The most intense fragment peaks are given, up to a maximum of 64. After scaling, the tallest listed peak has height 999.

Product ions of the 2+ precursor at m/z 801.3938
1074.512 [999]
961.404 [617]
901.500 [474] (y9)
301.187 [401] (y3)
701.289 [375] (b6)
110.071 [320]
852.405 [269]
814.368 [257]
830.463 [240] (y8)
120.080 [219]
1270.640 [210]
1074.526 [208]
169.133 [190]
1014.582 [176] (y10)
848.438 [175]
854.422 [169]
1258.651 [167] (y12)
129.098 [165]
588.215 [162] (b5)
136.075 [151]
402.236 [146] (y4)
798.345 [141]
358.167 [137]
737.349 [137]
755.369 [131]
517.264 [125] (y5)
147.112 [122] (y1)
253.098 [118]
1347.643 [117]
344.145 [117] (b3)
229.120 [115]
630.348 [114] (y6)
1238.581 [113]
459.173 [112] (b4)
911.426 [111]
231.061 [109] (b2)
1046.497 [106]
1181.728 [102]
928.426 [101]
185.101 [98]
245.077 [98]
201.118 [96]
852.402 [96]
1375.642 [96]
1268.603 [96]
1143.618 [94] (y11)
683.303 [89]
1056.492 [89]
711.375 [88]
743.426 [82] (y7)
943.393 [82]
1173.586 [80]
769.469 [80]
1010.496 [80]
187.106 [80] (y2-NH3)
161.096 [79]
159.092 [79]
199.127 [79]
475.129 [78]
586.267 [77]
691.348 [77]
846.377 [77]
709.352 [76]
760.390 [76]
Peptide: DDIDEIASLIDTPGK
P(correct): 90%
Modifications: none; Chemical formula: C68H112N16O28; Theoretical neutral mass: 1600.7832 Da; Mass error: -6.3 ppm; Intensity explained: 30%; Residues whose order the peaks leave open: P13-G14

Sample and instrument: Protein digestion was performed with trypsin.